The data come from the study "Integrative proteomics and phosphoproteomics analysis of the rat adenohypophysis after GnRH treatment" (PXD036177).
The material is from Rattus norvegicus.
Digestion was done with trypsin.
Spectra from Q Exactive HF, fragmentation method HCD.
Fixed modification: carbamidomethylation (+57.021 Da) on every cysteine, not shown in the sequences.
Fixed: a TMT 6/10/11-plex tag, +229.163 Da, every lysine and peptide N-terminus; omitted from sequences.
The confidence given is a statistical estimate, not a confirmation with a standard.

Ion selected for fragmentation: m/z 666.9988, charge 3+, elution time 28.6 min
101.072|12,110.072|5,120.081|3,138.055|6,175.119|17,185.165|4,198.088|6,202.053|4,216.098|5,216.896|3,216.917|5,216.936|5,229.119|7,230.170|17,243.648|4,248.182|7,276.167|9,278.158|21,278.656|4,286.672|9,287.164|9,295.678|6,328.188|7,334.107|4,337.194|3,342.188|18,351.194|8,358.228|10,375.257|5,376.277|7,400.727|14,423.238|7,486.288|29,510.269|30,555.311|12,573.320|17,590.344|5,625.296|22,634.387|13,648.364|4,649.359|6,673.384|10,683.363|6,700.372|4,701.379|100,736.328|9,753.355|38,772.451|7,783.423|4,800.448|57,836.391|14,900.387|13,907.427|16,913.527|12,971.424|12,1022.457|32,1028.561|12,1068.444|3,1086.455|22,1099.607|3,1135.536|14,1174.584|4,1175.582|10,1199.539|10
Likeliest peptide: QQSQVLDAM[Oxidation]QDSFTR
ID confidence: secure
Modified residues: oxidation on M9; Monoisotopic mass: 1997.9679 Da; Intensity explained: 76%; Protein: Clusterin (Clu, P05371); Residues: 167-181; Taxon: Rattus norvegicus; Stretches of unproven order: none
Peak assignments: 175.119 = y1 | 276.167 = y2 | 423.238 = y3 | 510.269 = y4 | 625.296 = y5 | 753.355 = y6 | 900.387 = y7 | 971.424 = y8 | 1086.455 = y9 | 1199.539 = y10 | 358.228 = b1 | 486.288 = b2 | 573.320 = b3 | 701.379 = b4 | 800.448 = b5 | 913.527 = b6 | 1028.561 = b7 | 1099.607 = b8 | 736.328 = y6-17 | 836.391 = y7-64 | 907.427 = y8-64 | 1022.457 = y9-64 | 1068.444 = y9-18 | 1135.536 = y10-64 | 555.311 = b3-18 | 683.363 = b4-18 | 783.423 = b5-17 | 673.384 = a4 | 772.451 = a5 | 198.088 = int QS-18 | 216.098 = int QS | 229.119 = int LD | 328.188 = int VLD | 334.107 = int DAM[Oxidation] | 101.072 = Q immonium | 120.081 = F immonium | 230.170 = cleaved tag